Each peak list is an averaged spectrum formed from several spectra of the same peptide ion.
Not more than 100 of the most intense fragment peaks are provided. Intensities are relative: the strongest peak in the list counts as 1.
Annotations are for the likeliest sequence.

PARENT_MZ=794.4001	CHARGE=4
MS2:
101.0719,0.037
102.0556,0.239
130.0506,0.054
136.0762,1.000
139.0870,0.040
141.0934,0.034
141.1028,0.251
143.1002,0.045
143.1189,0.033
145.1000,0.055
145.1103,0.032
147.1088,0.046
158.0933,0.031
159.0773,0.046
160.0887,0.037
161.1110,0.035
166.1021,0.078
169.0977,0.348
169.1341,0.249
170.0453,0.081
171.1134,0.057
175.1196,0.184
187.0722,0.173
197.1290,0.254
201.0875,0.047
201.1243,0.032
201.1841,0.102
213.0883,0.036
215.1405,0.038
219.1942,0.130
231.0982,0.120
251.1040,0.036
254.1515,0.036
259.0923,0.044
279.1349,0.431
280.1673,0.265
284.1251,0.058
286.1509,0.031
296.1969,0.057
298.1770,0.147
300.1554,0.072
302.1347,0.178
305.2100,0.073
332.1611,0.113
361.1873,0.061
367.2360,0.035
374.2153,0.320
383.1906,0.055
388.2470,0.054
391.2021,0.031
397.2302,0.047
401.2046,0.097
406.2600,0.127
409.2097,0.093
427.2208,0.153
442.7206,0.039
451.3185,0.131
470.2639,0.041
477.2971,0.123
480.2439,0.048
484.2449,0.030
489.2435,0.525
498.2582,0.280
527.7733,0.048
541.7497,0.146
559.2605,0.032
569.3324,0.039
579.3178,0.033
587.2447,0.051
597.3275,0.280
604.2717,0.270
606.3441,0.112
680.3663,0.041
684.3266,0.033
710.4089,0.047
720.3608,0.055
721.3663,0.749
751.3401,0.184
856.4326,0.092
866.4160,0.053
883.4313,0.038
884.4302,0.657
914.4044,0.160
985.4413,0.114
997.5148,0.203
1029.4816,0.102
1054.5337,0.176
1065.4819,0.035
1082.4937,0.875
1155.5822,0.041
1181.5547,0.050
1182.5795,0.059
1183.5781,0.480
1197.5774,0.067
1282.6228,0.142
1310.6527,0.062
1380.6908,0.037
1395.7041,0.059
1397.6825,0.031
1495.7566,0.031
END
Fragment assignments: y1 = 175.1196, y3 = 374.2153, y4 = 489.2435, y5 = 604.2717, y6 = 751.3401, y7 = 914.4044, y8 = 985.4413, y9 = 1082.4937, y9^2 = 541.7497, y10 = 1181.5547, y11 = 1282.6228, y12 = 1395.7041, b1 = 406.2600, b2 = 477.2971, b3 = 606.3441, b4 = 721.3663, b5 = 884.4302, b6 = 997.5148, b7 = 1054.5337, b8 = 1183.5781, y1-17 = 158.0933, y2-17 = 286.1509, y5-17 = 587.2447, y9-17 = 1065.4819, b5-18 = 866.4160, a5 = 856.4326, a8 = 1155.5822, int(PA-28) = 141.1028, int(LG-28) = 143.1189, int(GE-28) = 159.0773, int(PA) = 169.0977, int(PV-28) = 169.1341, int(LG) = 171.1134, int(GE) = 187.0722, int(PV) = 197.1290, int(AE) = 201.0875, int(VT) = 201.1243, int(TE-18) = 213.0883, int(IT) = 215.1405, int(TE) = 231.0982, int(PVT-18) = 280.1673, int(GEP) = 284.1251, int(PVT) = 298.1770, int(LGE) = 300.1554, int(TEA) = 302.1347, int(PAY) = 332.1611, int(GEPV) = 383.1906, int(VTEA) = 401.2046, int(EPVT) = 427.2208, int(PVTEA) = 498.2582, int(PVTEAV) = 597.3275, Imm-Q = 101.0719, Imm-E = 102.0556, Imm-Y = 136.0762, tag ion = 305.2100
Candidate sequences: {"[+304.2054]-TAEDYLGEPVTEAVITVPAYFN[+0.9840]DAQR": "almost certain"}
Mods: an iTRAQ 8-plex tag on the N-terminus and deamidation on N22
Cleavages seen: 19 of 25
Source protein: Chaperone protein DnaK (dnaK, P0A6Y8)
Residues: 126-151
Species: Escherichia coli

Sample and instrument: Species: Escherichia coli. The method of fragmentation was HCD.